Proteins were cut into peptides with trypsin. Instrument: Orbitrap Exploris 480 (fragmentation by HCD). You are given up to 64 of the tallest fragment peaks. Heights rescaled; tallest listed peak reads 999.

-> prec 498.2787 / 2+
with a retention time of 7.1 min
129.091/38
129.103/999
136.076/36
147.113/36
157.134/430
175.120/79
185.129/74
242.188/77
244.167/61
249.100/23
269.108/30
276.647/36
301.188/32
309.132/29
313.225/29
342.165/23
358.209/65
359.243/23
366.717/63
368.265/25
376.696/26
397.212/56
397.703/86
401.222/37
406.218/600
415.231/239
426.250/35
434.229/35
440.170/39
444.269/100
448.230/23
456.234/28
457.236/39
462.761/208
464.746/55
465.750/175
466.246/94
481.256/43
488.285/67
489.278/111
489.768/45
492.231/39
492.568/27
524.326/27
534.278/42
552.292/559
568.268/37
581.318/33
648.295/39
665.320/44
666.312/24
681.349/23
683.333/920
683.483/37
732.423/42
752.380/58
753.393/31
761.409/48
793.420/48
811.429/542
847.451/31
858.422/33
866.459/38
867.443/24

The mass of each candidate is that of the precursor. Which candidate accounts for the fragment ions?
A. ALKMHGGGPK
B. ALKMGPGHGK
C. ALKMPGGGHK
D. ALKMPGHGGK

Answer: A

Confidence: 99%
Peaks accounted for: 129.103 y1-H2O; 147.113 y1; 157.134 a2; 185.129 b2; 242.188 int LK; 244.167 y2; 269.108 int MH; 276.647 y6²⁺; 301.188 y3; 309.132 int HGGG; 313.225 b3; 342.165 y7²⁺; 358.209 y4; 376.696 b8²⁺; 397.703 y8-NH3²⁺; 406.218 y8²⁺; 415.231 y5; 426.250 b4-H2O; 444.269 b4; 462.761 y9²⁺; 489.278 precursor-H2O²⁺; 489.768 precursor-NH3²⁺; 552.292 y6; 581.318 b5; 666.312 y7-NH3; 683.333 y7; 752.380 b8; 811.429 y8